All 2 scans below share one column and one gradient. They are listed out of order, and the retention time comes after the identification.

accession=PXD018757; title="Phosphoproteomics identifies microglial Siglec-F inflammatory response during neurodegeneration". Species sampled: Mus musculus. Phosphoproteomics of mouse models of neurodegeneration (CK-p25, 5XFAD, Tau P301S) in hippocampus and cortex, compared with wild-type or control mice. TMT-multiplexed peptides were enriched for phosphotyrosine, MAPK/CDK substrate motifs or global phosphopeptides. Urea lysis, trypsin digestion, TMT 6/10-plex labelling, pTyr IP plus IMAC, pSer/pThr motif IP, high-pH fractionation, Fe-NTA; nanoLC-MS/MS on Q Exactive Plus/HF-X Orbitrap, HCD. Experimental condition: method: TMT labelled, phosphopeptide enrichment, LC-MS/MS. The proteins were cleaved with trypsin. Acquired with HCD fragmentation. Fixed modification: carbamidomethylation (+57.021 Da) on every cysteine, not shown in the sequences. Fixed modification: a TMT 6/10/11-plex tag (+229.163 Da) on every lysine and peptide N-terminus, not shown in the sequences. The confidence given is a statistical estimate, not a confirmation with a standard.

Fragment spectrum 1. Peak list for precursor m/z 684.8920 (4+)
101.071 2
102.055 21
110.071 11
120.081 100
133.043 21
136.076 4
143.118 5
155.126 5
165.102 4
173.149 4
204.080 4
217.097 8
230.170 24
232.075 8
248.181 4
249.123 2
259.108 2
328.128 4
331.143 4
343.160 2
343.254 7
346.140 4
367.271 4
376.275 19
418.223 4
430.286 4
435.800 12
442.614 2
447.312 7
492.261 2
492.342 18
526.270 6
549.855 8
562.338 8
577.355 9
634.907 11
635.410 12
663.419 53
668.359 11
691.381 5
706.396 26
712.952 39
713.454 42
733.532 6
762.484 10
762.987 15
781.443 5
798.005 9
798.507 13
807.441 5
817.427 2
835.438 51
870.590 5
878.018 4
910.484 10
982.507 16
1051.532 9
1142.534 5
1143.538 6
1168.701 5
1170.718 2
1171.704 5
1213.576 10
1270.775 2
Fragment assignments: 376.275 [y1+ +K], 733.532 [y2+ +K], 367.271 [y2++], 870.590 [y3+ +H], 435.800 [y3++], 492.342 [y4++ +I], 549.855 [y5++ +D], 634.907 [y7++ +GL], 663.419 [y8++ +G], 442.614 [y8+++], 712.952 [y9++ +V], 762.484 [y10++ +V], 798.005 [y11++ +A], 878.018 [y12++ +C], 343.254 [b1+ +I], 430.286 [b2+ +S], 577.355 [b3+ +F], 706.396 [b4+ +E], 835.438 [b5+ +E], 982.507 [b6+ +F], 1142.534 [b7+ +C], 1213.576 [b8+ +A], 817.427 [b5-H2O+], 807.441 [a5+], 204.080 [internal CA-CO], 232.075 [internal CA], 331.143 [internal CAV], 343.160 [internal GGLD], 102.055 [E immonium], 110.071 [H immonium], 120.081 [F immonium], 133.043 [C(cam) immonium], 230.170 [whole tag], 635.410 [y7++ isotope], 713.454 [y9++ isotope], 762.987 [y10++ isotope], 798.507 [y11++ isotope], 1143.538 [b7+ isotope]
Potential peptides: {"ISFEEFCAVVGGLDIHKK": "99%"}
Eluted at 201.4 min

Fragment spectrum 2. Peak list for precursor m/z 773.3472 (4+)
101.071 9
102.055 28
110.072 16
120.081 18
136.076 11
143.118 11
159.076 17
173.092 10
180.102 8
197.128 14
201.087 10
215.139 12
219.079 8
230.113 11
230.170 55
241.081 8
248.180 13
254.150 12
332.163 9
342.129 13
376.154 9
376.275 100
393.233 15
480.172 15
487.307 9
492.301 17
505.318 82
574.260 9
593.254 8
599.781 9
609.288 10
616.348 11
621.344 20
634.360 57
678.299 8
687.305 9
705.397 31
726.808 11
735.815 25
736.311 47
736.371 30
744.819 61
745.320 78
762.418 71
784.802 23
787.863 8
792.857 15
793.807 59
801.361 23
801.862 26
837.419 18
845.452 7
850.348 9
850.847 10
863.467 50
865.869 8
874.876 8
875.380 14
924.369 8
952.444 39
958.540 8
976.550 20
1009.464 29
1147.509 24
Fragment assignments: 376.275 [y1+ +K], 505.318 [y2+ +E], 634.360 [y3+ +E], 705.397 [y4+ +A], 762.418 [y5+ +G], 863.467 [y6+ +T], 976.550 [y7+ +L], 393.233 [b1+ +Y], 492.301 [b2+ +V], 621.344 [b3+ +E], 736.371 [b4+ +D], 837.419 [b5+ +T], 952.444 [b6+ +D], 1009.464 [b7+ +G], 487.307 [y2-H2O+], 616.348 [y3-H2O+], 845.452 [y6-H2O+], 958.540 [y7-H2O+], 159.076 [internal TG], 173.092 [internal AE-CO], 197.128 [internal LT-H2O], 201.087 [internal AE], 215.139 [internal LT], 219.079 [internal M(ox)A], 230.113 [internal TGA], 332.163 [internal LM(ox)A], 342.129 [internal PED], 376.154 [internal DLM(ox)], 102.055 [E immonium], 136.076 [Y immonium], 230.170 [whole tag]
Potential peptides: {"YVEDTDGS(ph)S(ph)PEDLM(ox)AVLTGAEEK": "99%"}
Eluted at 192.7 min